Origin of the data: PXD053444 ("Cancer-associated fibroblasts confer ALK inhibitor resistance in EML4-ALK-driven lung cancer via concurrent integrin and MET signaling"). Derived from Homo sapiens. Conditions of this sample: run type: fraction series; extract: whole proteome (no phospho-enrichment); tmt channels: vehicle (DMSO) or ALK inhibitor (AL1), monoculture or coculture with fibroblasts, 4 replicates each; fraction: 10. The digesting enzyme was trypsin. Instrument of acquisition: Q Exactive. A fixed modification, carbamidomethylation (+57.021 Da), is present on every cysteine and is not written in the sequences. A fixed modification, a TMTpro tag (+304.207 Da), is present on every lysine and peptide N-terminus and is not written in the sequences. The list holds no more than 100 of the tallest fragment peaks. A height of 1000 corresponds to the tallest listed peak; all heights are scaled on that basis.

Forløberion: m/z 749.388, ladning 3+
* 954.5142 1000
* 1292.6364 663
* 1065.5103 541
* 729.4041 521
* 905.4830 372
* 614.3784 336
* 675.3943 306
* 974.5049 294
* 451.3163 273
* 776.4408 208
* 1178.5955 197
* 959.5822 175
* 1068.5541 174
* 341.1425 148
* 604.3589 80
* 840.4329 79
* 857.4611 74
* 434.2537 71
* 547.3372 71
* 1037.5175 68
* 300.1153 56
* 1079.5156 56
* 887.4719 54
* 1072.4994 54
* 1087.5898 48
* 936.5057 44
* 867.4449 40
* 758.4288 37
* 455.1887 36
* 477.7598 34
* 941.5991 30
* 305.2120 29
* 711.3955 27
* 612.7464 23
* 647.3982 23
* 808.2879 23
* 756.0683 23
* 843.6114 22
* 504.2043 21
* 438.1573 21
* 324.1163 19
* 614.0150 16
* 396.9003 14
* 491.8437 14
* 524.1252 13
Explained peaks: 451.3163 (y1 +K); 614.3784 (y2 +Y); 729.4041 (y3 +D); 857.4611 (y4 +Q); 954.5142 (y5 +P); 477.7598 (y5^2); 1068.5541 (y6 +N); 434.2537 (b1 +E); 547.3372 (b2 +L); 604.3589 (b3 +G); 675.3943 (b4 +A); 776.4408 (b5 +T); 905.4830 (b6 +E); 1065.5103 (b7 +C); 1178.5955 (b8 +I); 1292.6364 (b9 +N); 711.3955 (y3-H2O); 840.4329 (y4-NH3); 936.5057 (y5-H2O); 758.4288 (b5-H2O); 887.4719 (b6-H2O); 647.3982 (a4); 1037.5175 (a7); 341.1425 (internal-PQD); 504.2043 (internal-TECI); 305.2120 (whole tag)
Top hit: ELGATECINPQDYK [confident, 99%]
Formula: C85[13C]14H158N20[15N]4O32S
Calculated mass: 2245.1546 Da
Intensity explained: 85%
Bond coverage: 13 of 13
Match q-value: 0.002
Precursor neutral mass: 2245.142 Da